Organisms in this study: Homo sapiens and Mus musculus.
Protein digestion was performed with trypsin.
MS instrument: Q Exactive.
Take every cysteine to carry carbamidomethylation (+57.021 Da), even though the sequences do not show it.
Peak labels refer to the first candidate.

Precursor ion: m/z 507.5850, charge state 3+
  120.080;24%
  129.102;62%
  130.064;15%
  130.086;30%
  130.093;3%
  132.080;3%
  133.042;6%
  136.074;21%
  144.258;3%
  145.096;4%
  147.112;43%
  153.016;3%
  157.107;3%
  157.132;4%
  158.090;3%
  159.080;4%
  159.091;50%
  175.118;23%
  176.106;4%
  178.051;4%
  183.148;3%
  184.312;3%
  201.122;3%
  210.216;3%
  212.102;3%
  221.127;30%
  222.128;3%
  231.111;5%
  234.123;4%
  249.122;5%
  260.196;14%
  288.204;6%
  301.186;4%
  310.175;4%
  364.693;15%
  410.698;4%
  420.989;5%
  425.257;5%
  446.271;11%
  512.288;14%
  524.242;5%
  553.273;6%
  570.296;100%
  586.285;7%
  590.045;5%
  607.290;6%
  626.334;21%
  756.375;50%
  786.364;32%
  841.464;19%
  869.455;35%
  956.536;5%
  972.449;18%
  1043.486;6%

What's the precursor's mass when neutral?
1519.733 Da, calculated as (m/z − 1.00728) × 3.

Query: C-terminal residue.
R, that is, arginine.

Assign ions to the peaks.
175.12 (y1 +R); 288.20 (y2 +L); 425.26 (y3 +H); 512.29 (y4 +S); 626.33 (y5 +N); 786.36 (y6 +C); 972.45 (y7 +W); 1043.49 (y8 +A); 157.11 (y1-H2O); 158.09 (y1-NH3); 120.08 (imm F); 133.04 (imm C(cam)); 159.09 (imm W)

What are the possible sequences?
KTFTAWCNSHLR (firm, 99%)

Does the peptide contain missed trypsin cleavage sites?
The count is 1, after K1.

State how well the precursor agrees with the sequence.
The error is -1.5 ppm relative to the theoretical m/z of 507.5857.

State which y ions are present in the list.
y1, y2, y3, y4, y5, y6, y7 and y8.